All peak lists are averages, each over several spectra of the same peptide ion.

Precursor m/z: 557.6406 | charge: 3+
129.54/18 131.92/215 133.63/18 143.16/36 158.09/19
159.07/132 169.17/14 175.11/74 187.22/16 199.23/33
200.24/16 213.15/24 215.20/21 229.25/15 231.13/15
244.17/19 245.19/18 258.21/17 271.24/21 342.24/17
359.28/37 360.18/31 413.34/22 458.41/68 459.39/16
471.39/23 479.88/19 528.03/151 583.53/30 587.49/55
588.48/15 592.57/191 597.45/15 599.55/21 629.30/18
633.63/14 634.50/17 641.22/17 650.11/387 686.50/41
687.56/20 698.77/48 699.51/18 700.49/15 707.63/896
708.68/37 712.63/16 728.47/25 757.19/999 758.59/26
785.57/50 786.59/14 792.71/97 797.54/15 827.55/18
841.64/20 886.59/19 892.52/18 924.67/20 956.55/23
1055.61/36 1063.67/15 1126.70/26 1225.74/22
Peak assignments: 175.11 = y1 +R; 359.28 = y3 +AL; 458.41 = y4 +V; 587.49 = y5 +E; 686.50 = y6 +V; 785.57 = y7 +V; 471.39 = y8²⁺ +R; 528.03 = y9²⁺ +L; 592.57 = y10²⁺ +E; 650.11 = y11²⁺ +D; 707.63 = y12²⁺ +D; 757.19 = y13²⁺ +V; 792.71 = y14²⁺ +A; 159.07 = b2 +SA; 271.24 = y2-NH3; 924.67 = y8-NH3; 583.53 = y10-H2O²⁺; 459.39 = y4 M+1; 588.48 = y5 M+1; 687.56 = y6 M+1; 786.59 = y7 M+1
Proposed peptides: {"SAVDDELRVVEVALR": "almost certain"}
Matched intensity: 75%; Cleavages seen: 13 of 14

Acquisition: The sample is from Zea mays. Fragmentation was carried out by HCD. Fragment tolerance: 0.5 m/z.